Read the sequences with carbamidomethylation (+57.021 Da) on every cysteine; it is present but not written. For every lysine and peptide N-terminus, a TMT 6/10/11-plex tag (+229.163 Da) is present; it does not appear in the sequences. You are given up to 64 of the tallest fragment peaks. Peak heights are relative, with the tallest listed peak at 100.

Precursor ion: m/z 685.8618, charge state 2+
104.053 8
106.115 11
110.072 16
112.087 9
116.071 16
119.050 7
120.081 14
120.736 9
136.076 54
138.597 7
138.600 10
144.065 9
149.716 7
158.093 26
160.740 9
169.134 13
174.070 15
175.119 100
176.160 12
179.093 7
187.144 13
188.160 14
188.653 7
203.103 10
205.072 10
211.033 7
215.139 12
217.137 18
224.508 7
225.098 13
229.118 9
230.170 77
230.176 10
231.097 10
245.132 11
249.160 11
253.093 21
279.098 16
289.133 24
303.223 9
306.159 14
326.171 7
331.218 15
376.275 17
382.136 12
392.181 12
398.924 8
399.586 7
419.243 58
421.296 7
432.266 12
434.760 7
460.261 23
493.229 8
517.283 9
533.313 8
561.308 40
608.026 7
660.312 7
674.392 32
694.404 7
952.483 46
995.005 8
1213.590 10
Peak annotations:
y1 +R 175.119
y2 +M 306.159
y3 +I 419.243
b1 +T 331.218
b2 +E 460.261
b3 +T 561.308
b4 +I 674.392
b6 +YD 952.483
y1-NH3 158.093
y2-NH3 289.133
a1 303.223
a2 432.266
a3 533.313
internal TI-CO 187.144
internal ET-CO 203.103
internal TI 215.139
internal IM-CO 217.137
internal DI 229.118
internal ET 231.097
internal IM 245.132
internal YD 279.098
internal IYD 392.181
internal TIYD 493.229
immonium M 104.053
immonium R-NH3 112.087
immonium Y 136.076
tag ion 230.170
Suggested sequence: TETIYDIMR
Est. probability: 0.99
Alternative assignments: -
Mods: only the fixed ones; Molecular formula: C57[13C]4H100N13[15N]O19S; Precursor mass error: -1.7 ppm; From protein: Protein piwi (piwi, Q9VKM1); Protein positions: 261-269; Organism: Drosophila melanogaster; Measured neutral mass: 1369.709 Da

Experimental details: Species sampled: Drosophila melanogaster. Recorded for this sample: material: whole embryos; time: 3-5 h after egg laying (post-MZT); extract: iPOND streptavidin pull-down of EdU-labelled nascent chromatin; multiplexed conditions: EdU pulse and thymidine chase replicates. Cleaved with trypsin. Fragmentation type: HCD.